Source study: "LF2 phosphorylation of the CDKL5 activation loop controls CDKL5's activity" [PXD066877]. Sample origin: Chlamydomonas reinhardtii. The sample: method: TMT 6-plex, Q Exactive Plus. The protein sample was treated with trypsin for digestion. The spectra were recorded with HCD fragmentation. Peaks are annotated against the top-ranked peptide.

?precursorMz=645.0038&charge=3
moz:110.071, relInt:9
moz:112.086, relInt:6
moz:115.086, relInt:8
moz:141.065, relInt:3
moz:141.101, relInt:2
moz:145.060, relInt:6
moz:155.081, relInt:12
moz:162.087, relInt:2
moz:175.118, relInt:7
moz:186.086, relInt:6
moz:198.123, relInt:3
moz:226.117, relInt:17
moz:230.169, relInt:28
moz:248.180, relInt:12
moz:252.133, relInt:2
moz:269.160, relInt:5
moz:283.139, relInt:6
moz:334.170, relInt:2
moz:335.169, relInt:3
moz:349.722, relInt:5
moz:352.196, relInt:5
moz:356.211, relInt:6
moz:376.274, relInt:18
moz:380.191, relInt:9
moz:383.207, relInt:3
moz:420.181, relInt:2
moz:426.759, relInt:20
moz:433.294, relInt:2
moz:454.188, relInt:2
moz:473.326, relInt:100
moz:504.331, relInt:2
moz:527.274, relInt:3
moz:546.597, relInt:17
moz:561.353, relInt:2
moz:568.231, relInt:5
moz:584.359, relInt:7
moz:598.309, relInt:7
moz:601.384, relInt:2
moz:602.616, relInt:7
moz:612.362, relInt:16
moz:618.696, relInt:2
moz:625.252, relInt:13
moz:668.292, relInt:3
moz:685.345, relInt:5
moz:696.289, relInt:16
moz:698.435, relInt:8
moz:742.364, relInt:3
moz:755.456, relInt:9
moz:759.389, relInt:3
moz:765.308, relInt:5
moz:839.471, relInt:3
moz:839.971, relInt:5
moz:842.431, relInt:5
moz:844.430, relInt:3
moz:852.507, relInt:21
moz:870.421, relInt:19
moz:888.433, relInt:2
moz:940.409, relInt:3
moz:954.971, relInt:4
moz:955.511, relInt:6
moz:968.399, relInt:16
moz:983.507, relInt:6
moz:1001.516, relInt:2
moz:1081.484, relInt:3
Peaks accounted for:
m/z 473.326: y2
m/z 230.169: cleaved tag
m/z 852.507: y6
m/z 426.759: y6^2
m/z 870.421: b9-98
m/z 376.274: y1
m/z 226.117: int. PQ
m/z 696.289: b6
m/z 968.399: b9
m/z 625.252: b5
m/z 155.081: int. PG
m/z 380.191: int. PGPQ
m/z 755.456: y5
m/z 698.435: y4
m/z 584.359: y3-17
m/z 598.309: b6-98
m/z 283.139: int. GPQ
m/z 145.060: int. SG
m/z 983.507: b10-98
m/z 356.211: b2-98
m/z 186.086: int. GQ
m/z 568.231: b4
m/z 685.345: b7-98
m/z 349.722: y4^2
m/z 765.308: b7-18
m/z 940.409: a9
m/z 198.123: int. PQ-28
m/z 742.364: b8-98
m/z 668.292: a6
m/z 527.274: b5-98
m/z 1081.484: b10
m/z 601.384: y3
m/z 454.188: b2
m/z 252.133: int. PGP
Best candidate: [+229.1629]-GS[+79.9663]GGGASGQLPGPQPK[+229.1629] (99%)
Precursor mass error: +1.2 ppm; Intensity explained: 72%; Backbone bonds with an ion: 11 of 15; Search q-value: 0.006; Observed mass: 1931.990 Da; Specificity: one end was not made by the enzyme